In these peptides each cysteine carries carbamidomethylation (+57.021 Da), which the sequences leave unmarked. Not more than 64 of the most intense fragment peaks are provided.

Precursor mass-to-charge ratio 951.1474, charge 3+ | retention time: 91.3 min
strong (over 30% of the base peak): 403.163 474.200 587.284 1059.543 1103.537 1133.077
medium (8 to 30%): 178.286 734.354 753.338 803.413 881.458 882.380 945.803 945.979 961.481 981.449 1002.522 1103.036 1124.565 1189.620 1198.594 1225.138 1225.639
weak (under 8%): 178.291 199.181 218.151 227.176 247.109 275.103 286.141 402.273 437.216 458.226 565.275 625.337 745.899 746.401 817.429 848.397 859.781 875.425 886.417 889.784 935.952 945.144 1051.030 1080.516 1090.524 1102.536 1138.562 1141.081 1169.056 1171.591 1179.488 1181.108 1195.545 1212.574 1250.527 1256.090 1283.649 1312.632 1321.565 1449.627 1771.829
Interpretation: [Gln->pyro-Glu]-QYQALFNLEGVDLEFRDEALDAIAK [high, 99%]
Chemical formula: C129H195N31O42 | Source protein: ATP-dependent Clp protease ATP-binding subunit ClpX (clpX, P0A6H3) | Protein's organism: Escherichia coli | Precursor neutral mass: 2850.420 Da
Fragment ions: 218.151 (y(2)), 402.273 (y(4)), 745.899 (y(13)++), 803.413 (y(14)++), 881.458 (y(16)++), 945.979 (y(17)++), 1002.522 (y(18)++), 1059.543 (y(19)++), 1133.077 (y(20)++), 1189.620 (y(21)++), 1225.138 (y(22)++), 859.781 (y(23)+++), 275.103 (b(2)), 403.163 (b(3)), 474.200 (b(4)), 587.284 (b(5)), 734.354 (b(6)), 848.397 (b(7)), 961.481 (b(8)), 1090.524 (b(9)), 1051.030 (y(19)-NH3++), 1124.565 (y(20)-NH3++), 1181.108 (y(21)-NH3++), 247.109 (a(2)), 945.144 (p-H2O+++), 286.141 (internal EGV), 746.401 (y(13)++ 13C), 1225.639 (y(22)++ 13C)

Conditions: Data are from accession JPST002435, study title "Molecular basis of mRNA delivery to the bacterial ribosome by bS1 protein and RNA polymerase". The sample was obtained from Escherichia coli. Sample conditions: fraction: peptide SEC fraction 6. The proteins underwent trypsin digestion. The peptide ions were fragmented by HCD; the mass spectrometer was Orbitrap Fusion Lumos.